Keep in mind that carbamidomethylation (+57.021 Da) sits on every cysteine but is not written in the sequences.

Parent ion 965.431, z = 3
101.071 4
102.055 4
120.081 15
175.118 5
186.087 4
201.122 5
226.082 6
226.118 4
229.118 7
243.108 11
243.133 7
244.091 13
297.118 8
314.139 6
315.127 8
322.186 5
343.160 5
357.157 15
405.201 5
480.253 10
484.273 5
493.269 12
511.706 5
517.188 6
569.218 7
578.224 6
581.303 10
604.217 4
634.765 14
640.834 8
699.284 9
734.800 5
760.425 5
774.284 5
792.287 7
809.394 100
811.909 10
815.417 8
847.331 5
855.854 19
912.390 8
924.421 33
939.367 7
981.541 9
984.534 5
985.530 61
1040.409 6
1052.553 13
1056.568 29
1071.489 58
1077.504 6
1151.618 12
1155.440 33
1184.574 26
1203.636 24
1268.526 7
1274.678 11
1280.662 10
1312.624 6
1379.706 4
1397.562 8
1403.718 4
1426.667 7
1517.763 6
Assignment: CPVCSSTFTDLEANQLFDPMTGTFR
P(correct): 98%
Next best: nothing close
Modified residues: only the fixed ones
Chemical formula: C124H188N32O42S3
Monoisotopic mass: 2893.2721 Da
Protein: General transcription factor IIE subunit 1 (GTF2E1, P29083)
Species: Homo sapiens
Precursor neutral mass: 2893.271 Da
Stretches of unproven order: C1-V3, S6-F8, P19-M20, G22-T23
Peak labels:
101.071 4 imm Q
102.055 4 imm E
120.081 15 imm F
175.118 5 y1
186.087 4 internal AN
201.122 5 internal DL-CO
226.082 6 none
226.118 4 none
229.118 7 internal DL
243.108 11 internal NQ
243.133 7 internal LE
244.091 13 none
297.118 8 internal EAN-H2O
314.139 6 none
315.127 8 internal EAN
322.186 5 y2
343.160 5 none
357.157 15 b3
405.201 5 y7++
480.253 10 y4
484.273 5 none
493.269 12 none
511.706 5 none
517.188 6 b4
569.218 7 none
578.224 6 none
581.303 10 y5
604.217 4 b5
634.765 14 none
640.834 8 none
699.284 9 none
734.800 5 none
760.425 5 none
774.284 5 b7-H2O
792.287 7 none
809.394 100 y7
811.909 10 none
815.417 8 none
847.331 5 none
855.854 19 none
912.390 8 none
924.421 33 y8
939.367 7 b8
981.541 9 none
984.534 5 none
985.530 61 none
1040.409 6 b9
1052.553 13 none
1056.568 29 none
1071.489 58 y9
1077.504 6 none
1151.618 12 none
1155.440 33 b10
1184.574 26 y10
1203.636 24 none
1268.526 7 b11
1274.678 11 none
1280.662 10 none
1312.624 6 y11
1379.706 4 none
1397.562 8 b12
1403.718 4 none
1426.667 7 y12
1517.763 6 none

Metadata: The sample was sourced from Homo sapiens. Sample details: extract: whole proteome; method: triplex SILAC (light/medium/heavy), basic reversed-phase fractionation, Q Exactive; silac mix: light lenalidomide 1 uM, medium lenalidomide 10 uM, heavy DMSO; fraction: 14. Digested with trypsin. Fragmentation by HCD.